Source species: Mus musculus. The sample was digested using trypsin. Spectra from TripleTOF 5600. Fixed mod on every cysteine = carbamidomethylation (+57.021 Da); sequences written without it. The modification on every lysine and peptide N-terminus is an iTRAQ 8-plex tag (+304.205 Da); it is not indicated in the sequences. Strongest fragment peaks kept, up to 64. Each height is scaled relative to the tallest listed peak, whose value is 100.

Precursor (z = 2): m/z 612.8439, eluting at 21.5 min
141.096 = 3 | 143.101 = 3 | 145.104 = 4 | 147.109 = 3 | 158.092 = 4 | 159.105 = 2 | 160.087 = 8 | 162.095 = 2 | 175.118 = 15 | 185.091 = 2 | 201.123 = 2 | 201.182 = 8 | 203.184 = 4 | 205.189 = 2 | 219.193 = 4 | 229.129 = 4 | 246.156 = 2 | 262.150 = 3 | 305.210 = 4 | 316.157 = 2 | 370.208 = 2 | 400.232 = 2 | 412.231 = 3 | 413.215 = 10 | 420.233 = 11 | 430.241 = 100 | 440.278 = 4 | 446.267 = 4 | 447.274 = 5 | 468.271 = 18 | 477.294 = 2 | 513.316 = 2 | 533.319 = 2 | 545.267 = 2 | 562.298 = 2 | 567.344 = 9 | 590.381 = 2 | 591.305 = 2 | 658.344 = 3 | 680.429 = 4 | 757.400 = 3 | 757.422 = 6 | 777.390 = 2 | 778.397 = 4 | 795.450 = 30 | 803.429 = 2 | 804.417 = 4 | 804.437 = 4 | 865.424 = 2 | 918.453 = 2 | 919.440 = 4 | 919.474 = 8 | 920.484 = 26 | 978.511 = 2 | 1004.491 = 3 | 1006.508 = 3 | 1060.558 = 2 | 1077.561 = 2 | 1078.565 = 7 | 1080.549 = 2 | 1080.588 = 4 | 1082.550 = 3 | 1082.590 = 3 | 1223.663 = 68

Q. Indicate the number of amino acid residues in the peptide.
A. Residues: 8.

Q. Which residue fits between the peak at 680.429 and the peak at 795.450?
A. Between the peaks lies a gap of 115.021, matching aspartate (D), for which the residue mass is 115.027.

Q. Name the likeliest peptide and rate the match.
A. YVLDPSAR [0.99]

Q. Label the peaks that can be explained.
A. 175.12 -> y1; 246.16 -> y2; 430.24 -> y4; 545.27 -> y5; 658.34 -> y6; 757.42 -> y7; 468.27 -> b1; 567.34 -> b2; 680.43 -> b3; 795.45 -> b4; 158.09 -> y1-NH3; 229.13 -> y2-NH3; 316.16 -> y3-NH3; 412.23 -> y4-H2O; 413.22 -> y4-NH3; 370.21 -> y7-H2O++; 440.28 -> a1; 185.09 -> int PS; 305.21 -> cleaved tag

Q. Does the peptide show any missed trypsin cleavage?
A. No missed sites.